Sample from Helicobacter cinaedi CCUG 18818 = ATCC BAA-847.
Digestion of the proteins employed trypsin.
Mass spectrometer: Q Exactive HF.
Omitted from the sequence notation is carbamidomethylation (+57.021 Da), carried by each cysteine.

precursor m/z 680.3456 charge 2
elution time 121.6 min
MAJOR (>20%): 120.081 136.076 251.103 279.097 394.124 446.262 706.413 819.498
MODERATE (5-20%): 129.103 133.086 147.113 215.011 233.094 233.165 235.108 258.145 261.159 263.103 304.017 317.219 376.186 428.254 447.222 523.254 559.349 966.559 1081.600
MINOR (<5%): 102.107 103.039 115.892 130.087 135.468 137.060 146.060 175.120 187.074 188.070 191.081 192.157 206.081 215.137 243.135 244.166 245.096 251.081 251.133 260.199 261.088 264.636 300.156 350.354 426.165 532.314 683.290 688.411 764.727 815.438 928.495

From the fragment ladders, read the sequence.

The neutral mass is 1358.677 Da for the 2+ precursor at m/z 680.3456.

y series (read from the C-terminus; start 19.018, water plus a proton):
y1 147.113: +128.095 = K
y2 260.199: +113.086 = L/I
y3 317.219: +57.020 = G
y4 446.262: +129.043 = E
y5 559.349: +113.087 = L/I
y6 706.413: +147.064 = F
y7 819.498: +113.085 = L/I
y8 966.559: +147.061 = F
y9 1081.600: +115.041 = D
Interval from the last y ion to the full peptide (MH+): 278.08 = possibly D + Y, or M + M(+15.99) (order not shown)

b ladder, read from the N-terminal end, beginning with a proton (1.007):
b2 279.097: +278.090 = possibly D + Y, or F + M, or M + M(+15.99) (order not shown)
b3 394.124: +115.027 = D

These singly charged ions give only part of the sequence: [278.090 Da]DFLFLEGLK. Any L could be I.

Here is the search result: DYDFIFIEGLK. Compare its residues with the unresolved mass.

Gap 278.090 -> DY (278.090)
The whole peptide comes to 1358.676 Da, against 1358.677 measured.

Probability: 99%
Matched peaks: 251.103 a2; 394.124 b3; 706.413 y6; 279.097 b2; 136.076 imm. Y; 819.498 y7; 120.081 imm. F; 446.262 y4; 317.219 y3; 559.349 y5; 1081.600 y9; 233.165 FI-CO internal; 966.559 y8; 263.103 DF internal; 261.159 FI internal; 147.113 y1; 428.254 y4-H2O; 376.186 DFI internal; 235.108 DF-CO internal; 523.254 DFIF internal; 129.103 y1-H2O; 447.222 FIEG internal; 261.088 b2-H2O; 130.087 y1-NH3; 215.137 IE-CO internal; 426.165 YDF internal; 243.135 IE internal; 688.411 y6-H2O; 260.199 y2; 300.156 IEG internal